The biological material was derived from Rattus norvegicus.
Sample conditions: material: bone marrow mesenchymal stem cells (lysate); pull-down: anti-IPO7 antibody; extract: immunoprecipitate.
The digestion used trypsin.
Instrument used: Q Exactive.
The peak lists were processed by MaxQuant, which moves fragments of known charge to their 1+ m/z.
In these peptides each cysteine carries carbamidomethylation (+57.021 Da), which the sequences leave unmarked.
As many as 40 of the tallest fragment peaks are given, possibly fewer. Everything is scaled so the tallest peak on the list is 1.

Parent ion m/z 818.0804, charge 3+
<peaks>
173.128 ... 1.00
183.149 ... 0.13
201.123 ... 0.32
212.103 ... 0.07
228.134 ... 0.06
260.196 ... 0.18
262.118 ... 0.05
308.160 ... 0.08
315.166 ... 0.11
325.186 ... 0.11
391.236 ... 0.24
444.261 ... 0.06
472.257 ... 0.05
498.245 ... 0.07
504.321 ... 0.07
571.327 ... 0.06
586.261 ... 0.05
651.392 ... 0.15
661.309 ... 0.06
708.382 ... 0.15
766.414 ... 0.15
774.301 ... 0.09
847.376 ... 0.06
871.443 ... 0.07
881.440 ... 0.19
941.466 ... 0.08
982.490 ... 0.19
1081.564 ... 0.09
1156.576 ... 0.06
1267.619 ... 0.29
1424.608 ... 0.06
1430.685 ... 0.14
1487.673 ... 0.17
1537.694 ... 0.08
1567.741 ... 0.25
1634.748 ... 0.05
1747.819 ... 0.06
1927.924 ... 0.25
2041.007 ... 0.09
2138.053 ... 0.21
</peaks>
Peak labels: 260.196 y2; 391.236 y3; 504.321 y4; 651.392 y5; 766.414 y6; 881.440 y7; 982.490 y8; 1081.564 y9; 1267.619 y11; 1430.685 y12; 1567.741 y13; 1927.924 y17; 2041.007 y18; 2138.053 y19; 201.123 b2; 315.166 b3; 173.128 a2; 212.103 int NP; 228.134 int IN; 262.118 int GGF; 325.186 int INP; 472.257 int PLGGF; 571.327 int PLGGFV
Suggested sequence: SINPLGGFVHYGEVTN(+0.98)DFIMLK [confident, 99%]
Calculated mass: 2451.2144 Da | Matched intensity: 76% | Backbone bonds with an ion: 15 of 21 | Protein match: Large ribosomal subunit protein uL3 (Rpl3, P21531) | Protein positions: 313-334